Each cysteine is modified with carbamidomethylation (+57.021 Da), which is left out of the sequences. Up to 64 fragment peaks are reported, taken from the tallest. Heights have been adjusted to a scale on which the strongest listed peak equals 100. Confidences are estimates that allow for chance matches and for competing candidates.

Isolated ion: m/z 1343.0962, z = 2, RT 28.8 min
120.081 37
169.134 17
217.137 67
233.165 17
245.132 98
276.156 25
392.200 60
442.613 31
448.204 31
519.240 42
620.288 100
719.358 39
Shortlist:
1. IMFINNCSLTDDSEYYVTAGDEK (fairly high)
Modified residues: only the fixed ones; Calculated mass: 2684.1622 Da; Precursor mass error: +5.8 ppm; Intensity explained: 88%; From protein: Myosin-binding protein C, slow-type (Mybpc1, A0A571BEN1); Residues: 295-317; Organism: Mus musculus
What each peak is:
y2: 276.156
y4: 448.204
y5: 519.240
y6: 620.288
y7: 719.358
b2: 245.132
b3: 392.200
a2: 217.137
immonium F: 120.081

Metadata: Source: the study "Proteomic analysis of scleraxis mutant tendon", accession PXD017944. Species of origin: Mus musculus. The digest was prepared with trypsin. Analysis was carried out on Q Exactive.